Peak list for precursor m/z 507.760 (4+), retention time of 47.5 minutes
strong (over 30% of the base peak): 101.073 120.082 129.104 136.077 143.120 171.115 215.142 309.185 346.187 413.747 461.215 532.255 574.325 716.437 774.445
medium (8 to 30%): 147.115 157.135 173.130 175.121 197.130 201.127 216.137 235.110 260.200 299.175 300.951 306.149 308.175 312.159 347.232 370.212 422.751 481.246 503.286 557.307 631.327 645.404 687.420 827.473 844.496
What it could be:
#1 GLHAEPWDKYISVADNGR, 0.90
Formula: C90H134N26O28 | Monoisotopic mass: 2026.9861 Da | Share of listed intensity explained: 33% | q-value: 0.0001 | Observed mass: 2027.011 Da | Order not fixed by the main ion series: G1-L2, A4-S12, N16-G17
What each peak is: 175.121: y1; 346.187: y3; 461.215: y4; 532.255: y5; 631.327: y6; 171.115: b2; 308.175: b3; 143.120: a2; 136.077: imm. Y
Likely interfering peptide: GLQAANISKL, 2+, precursor 507.81. Ions: 260.200: y2; 299.175: b3; 347.232: y3; 370.212: b4; 645.404: y6; 716.437: y7; 844.496: y8

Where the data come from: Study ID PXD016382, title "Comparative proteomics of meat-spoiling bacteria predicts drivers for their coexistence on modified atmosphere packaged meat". Sample conditions: material: bacterial cells; medium: meat simulation medium; time: exponential growth phase. Proteins were cut into peptides with trypsin. Fragmentation was carried out by HCD, with Q Exactive HF-X as the instrument.